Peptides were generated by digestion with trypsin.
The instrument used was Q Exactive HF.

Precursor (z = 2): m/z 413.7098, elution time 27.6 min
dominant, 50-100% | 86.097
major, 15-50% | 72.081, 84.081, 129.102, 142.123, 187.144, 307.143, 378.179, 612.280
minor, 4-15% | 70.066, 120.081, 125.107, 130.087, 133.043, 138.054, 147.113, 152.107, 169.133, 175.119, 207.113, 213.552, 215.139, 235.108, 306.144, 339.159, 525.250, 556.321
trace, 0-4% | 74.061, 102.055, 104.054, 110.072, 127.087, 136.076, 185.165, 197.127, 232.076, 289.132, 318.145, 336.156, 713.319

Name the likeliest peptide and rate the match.
LTSFAC(cam)K
Certainty: 0.99

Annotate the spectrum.
74.061,imm. T
84.081,imm. K-NH3
86.097,imm. L/I
120.081,imm. F
129.102,y1-H2O
130.087,y1-NH3
133.043,imm. C(cam)
147.113,y1
187.144,a2
197.127,b2-H2O
207.113,SF-CO internal
215.139,b2
232.076,AC(cam) internal
235.108,SF internal
289.132,y2-H2O
306.144,SFA internal
307.143,y2
318.145,TSF-H2O internal
336.156,TSF internal
378.179,y3
525.250,y4
612.280,y5